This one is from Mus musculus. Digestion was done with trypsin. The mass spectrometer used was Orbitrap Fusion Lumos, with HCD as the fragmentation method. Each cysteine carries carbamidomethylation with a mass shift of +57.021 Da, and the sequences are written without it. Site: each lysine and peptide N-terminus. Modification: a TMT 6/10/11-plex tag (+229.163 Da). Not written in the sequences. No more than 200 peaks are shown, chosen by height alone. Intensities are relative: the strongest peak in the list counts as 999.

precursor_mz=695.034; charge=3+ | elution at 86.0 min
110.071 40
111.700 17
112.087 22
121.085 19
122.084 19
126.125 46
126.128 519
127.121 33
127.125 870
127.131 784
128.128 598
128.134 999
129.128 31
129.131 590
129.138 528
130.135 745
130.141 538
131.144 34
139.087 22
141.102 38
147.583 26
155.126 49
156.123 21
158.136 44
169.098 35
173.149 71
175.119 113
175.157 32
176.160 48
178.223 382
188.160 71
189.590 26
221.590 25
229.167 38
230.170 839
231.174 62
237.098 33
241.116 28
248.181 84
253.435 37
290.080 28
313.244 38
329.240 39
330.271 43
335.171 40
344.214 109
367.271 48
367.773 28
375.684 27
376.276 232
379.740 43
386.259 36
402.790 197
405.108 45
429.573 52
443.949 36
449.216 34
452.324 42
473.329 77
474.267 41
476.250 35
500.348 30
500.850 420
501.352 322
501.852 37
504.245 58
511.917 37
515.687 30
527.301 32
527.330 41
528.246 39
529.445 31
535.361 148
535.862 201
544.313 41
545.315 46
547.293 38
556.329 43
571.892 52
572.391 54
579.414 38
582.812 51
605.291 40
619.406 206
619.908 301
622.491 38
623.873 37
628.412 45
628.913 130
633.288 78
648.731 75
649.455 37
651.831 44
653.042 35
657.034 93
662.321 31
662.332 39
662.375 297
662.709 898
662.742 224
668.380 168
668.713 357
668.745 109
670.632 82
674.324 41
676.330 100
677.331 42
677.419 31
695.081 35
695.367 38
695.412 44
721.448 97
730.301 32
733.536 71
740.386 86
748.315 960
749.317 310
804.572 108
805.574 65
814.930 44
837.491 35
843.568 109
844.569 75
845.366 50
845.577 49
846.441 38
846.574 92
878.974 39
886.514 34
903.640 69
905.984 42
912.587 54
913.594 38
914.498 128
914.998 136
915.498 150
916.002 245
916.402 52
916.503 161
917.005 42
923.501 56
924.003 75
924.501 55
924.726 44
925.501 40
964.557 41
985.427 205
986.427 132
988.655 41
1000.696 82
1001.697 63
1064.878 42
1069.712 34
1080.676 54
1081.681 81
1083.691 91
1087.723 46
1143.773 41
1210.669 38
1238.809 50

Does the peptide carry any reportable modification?
Yes, specifically phosphorylation on S7.

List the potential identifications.
NCEDPAS[Phospho]PVAKK [99%]

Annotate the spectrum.
reporter (126.125), reporter (126.128), reporter (127.121), reporter (127.125), reporter (127.131), reporter (128.128), reporter (128.134), reporter (129.128), reporter (129.131), reporter (129.138), reporter (130.135), reporter (130.141), reporter (131.144), cleaved tag (230.170), cleaved tag M+1 (231.174), b1 (344.214), y2 2+ (367.271), y2 2+ M+1 (367.773), y1 (376.276), y3 2+ (402.790), int CED (405.108), y4 2+ (452.324), a2 (476.250), y5 2+ (500.850), y5 2+ M+1 (501.352), y5 2+ M+2 (501.852), b2 (504.245), y6-H3PO4 2+ (535.361), a3 (605.291), y8-H3PO4 2+ (619.406), y8-H3PO4 2+ M+1 (619.908), b3 (633.288), prec-H3PO4 3+ (662.375), b4-H2O (730.301), y2 (733.536), b4 (748.315), b4 M+1 (749.317), y3 (804.572), y3 M+1 (805.574), b5 (845.366), y4 (903.640), b6 (916.402), b7-H3PO4 (985.427), b7-H3PO4 M+1 (986.427), y5 (1000.696), y5 M+1 (1001.697), y6-H3PO4 (1069.712)